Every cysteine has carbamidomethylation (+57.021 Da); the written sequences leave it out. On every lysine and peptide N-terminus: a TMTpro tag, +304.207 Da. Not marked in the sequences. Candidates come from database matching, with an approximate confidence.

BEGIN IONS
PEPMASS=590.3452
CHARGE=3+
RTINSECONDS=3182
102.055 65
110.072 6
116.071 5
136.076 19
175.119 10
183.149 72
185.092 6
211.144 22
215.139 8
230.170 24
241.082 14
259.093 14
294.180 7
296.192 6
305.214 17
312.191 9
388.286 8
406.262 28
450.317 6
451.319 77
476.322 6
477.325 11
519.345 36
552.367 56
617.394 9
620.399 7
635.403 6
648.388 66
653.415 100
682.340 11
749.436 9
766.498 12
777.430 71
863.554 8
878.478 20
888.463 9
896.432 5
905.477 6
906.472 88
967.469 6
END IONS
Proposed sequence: TLEEEPITTK [99%]
PTMs: only the fixed ones; Formula: C66[13C]14H135N13[15N]4O26; Error: +1.3 ppm; Backbone bonds with an ion: 9 of 9; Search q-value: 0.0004; Protein's organism: Arabidopsis thaliana; Neutral mass: 1768.014 Da; Order not fixed by the main ion series: none
Annotated peaks: 451.319 y1+; 552.367 y2+; 653.415 y3+; 766.498 y4+; 863.554 y5+; 406.262 b1+; 519.345 b2+; 648.388 b3+; 777.430 b4+; 906.472 b5+; 635.403 y3-H2O+; 888.463 b5-H2O+; 620.399 a3+; 749.436 a4+; 878.478 a5+; 183.149 PI-CO internal; 211.144 PI internal; 215.139 IT internal; 241.082 EE-H2O internal; 259.093 EE internal; 294.180 PIT-H2O internal; 312.191 PIT internal; 102.055 immonium E; 305.214 cleaved tag

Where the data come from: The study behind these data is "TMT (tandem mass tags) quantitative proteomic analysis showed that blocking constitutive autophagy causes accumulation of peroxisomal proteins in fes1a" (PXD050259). Species: Arabidopsis thaliana. Sample conditions: material: seedlings; medium: MS solid medium. The protease here was trypsin. The instrument was Q Exactive HF, and the fragmentation method was HCD.